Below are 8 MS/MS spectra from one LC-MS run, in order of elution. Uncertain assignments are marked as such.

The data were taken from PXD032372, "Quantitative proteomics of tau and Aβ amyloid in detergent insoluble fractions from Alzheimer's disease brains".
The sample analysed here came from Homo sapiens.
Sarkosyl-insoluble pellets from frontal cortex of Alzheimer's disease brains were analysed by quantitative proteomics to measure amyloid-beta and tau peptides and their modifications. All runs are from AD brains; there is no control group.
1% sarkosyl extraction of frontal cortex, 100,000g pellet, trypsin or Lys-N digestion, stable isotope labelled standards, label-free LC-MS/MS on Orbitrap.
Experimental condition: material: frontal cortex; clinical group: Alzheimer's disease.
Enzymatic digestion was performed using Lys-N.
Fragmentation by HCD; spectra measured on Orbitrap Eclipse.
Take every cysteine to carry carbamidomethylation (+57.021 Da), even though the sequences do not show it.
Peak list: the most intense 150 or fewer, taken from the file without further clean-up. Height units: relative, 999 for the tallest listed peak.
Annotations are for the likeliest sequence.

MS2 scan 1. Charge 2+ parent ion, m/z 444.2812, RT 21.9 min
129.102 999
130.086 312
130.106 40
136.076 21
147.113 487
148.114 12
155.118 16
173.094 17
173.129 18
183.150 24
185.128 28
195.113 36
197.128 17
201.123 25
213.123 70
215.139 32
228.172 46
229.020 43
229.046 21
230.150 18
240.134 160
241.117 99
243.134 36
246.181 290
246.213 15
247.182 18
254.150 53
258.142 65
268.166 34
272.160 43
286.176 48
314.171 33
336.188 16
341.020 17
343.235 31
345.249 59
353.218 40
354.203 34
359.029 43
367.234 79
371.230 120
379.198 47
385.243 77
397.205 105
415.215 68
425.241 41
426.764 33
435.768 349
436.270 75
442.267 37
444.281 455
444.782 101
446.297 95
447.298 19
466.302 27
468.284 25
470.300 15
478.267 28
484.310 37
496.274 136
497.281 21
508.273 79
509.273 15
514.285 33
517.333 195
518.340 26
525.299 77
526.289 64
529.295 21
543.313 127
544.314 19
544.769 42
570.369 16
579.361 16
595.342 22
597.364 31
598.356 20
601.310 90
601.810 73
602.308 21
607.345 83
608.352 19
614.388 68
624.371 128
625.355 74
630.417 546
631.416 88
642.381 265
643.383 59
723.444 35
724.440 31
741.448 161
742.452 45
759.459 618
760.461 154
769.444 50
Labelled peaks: y1+ +K 147.113; y2+ +V 246.181; y3+ +V 345.249; y4+ +T 446.297; y5+ +A 517.333; y6+ +I 630.417; y7+ +E 759.459; b2+ +KE 258.142; b3+ +I 371.230; b4+ +A 442.267; b5+ +T 543.313; b5++ 272.160; b6+ +V 642.381; b7+ +V 741.448; y1-H2O+ 129.102; y1-NH3+ 130.086; y2-H2O+ 228.172; y4-NH3++ 215.139; b2-H2O+ 240.134; b2-NH3+ 241.117; b3-H2O+ 353.218; b3-NH3+ 354.203; b4-NH3+ 425.241; b4-NH3++ 213.123; b5-H2O+ 525.299; b5-NH3+ 526.289; b6-H2O+ 624.371; b6-NH3+ 625.355; b7-H2O+ 723.444; a2+ 230.150; a3+ 343.235; a6+ 614.388; parent-NH3++ 435.768; parent++ 444.281; internal AT 173.094; internal TV-CO 173.129; internal IA 185.128; internal TV 201.123; internal EI 243.134; internal IAT-H2O 268.166; internal IAT 286.176; internal EIA 314.171; internal IATV 385.243; internal EIAT 415.215; y1-H2O+ isotope 130.106; y1+ isotope 148.114; y2+ isotope 247.182; parent-NH3++ isotope 436.270; parent++ isotope 444.782; y4+ isotope 447.298; y5+ isotope 518.340; b5+ isotope 544.314; y6+ isotope 631.416; b6+ isotope 643.383; b7+ isotope 742.452; y7+ isotope 760.461
Ranking: {"KEIATVVK": "secure"}

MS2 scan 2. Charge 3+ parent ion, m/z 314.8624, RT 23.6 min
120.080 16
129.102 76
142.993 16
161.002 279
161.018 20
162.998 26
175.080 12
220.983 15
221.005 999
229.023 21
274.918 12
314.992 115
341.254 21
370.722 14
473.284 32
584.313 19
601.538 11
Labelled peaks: y4+ 473.284; b3+ +KVI 341.254; b6++ +ENR 370.722; y5-H2O+ 584.313
Ranking: {"KVIENRAL": "probable"}

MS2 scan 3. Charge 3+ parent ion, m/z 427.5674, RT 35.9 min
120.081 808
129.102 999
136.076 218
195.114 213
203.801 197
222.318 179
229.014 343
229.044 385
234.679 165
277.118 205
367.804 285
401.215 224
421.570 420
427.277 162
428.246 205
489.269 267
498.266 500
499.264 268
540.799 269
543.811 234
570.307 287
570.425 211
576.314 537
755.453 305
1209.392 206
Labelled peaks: no assignments
Ranking: not identified

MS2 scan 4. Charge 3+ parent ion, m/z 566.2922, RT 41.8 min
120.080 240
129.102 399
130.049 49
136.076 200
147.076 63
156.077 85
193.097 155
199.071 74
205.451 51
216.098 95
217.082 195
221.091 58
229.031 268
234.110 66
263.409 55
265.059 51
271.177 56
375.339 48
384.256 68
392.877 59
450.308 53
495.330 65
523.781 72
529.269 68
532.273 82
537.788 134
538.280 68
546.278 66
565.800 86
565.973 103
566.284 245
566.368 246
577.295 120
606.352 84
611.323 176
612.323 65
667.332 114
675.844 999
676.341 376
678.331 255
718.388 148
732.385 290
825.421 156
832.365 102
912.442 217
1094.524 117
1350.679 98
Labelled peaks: y2+ +QS 234.110; b8++ 537.788; b9++ +F 611.323; b10+ +E 1350.679; b10++ 675.844; b11++ +I 732.385; y2-H2O+ 216.098; y2-NH3+ 217.082; b2-H2O++ 120.080; b10-NH3++ 667.332; b10++ isotope 676.341
Ranking: {"KQKEERQFFEIQS": "probable"}

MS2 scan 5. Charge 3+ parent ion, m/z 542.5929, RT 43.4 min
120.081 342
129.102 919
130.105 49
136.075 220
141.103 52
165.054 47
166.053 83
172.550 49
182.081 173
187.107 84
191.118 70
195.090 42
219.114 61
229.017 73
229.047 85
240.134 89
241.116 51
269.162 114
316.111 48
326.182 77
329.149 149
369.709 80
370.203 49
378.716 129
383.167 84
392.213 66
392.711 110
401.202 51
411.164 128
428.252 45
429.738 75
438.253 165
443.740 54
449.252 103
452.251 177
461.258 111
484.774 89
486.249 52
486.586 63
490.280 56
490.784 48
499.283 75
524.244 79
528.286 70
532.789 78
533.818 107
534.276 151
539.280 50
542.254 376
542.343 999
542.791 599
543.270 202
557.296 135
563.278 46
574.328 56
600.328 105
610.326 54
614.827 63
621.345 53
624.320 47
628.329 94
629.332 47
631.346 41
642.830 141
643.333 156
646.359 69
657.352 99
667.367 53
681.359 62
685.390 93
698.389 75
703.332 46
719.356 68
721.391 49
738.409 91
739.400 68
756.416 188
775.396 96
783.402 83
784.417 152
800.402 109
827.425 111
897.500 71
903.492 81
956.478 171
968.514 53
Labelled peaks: no assignments
Ranking: no peptide assigned
Several fragments fit a peptide of similar m/z: KEEGLKAFY (2+, m/z 542.79): y1+ 182.081; y2+ 329.149; b5+ 557.296; b6+ 685.390; y6+ 698.389; y7+ 827.425; b8+ 903.492; y8+ 956.478

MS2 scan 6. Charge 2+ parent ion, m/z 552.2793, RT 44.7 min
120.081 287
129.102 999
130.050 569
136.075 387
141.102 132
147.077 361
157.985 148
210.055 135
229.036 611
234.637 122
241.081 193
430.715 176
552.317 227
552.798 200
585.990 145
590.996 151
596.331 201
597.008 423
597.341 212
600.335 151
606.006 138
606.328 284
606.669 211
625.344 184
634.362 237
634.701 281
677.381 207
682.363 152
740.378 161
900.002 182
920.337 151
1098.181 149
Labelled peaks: no assignments
Ranking: not identified

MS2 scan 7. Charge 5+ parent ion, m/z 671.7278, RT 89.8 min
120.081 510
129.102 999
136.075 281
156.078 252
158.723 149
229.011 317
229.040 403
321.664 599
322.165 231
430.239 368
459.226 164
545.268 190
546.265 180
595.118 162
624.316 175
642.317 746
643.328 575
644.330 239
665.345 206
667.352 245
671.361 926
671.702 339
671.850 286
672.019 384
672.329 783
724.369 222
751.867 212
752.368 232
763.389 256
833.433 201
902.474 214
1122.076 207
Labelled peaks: no assignments
Ranking: unidentified

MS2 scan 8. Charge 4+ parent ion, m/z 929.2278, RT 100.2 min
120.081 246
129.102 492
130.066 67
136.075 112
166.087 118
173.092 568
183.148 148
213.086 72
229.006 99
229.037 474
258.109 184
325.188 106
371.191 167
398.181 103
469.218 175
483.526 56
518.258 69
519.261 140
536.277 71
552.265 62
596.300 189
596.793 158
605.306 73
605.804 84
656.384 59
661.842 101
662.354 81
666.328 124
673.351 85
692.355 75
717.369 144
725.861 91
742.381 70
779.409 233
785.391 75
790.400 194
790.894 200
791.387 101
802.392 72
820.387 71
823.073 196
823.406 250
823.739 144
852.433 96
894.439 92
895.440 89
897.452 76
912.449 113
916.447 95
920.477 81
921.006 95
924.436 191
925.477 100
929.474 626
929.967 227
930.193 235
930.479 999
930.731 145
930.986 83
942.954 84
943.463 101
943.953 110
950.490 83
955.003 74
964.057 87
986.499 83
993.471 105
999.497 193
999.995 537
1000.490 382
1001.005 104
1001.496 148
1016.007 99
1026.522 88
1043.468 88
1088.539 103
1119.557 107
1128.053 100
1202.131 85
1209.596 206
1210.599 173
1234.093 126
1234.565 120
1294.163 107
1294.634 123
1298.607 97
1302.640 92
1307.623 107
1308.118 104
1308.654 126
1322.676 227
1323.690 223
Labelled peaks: no assignments
Ranking: no confident match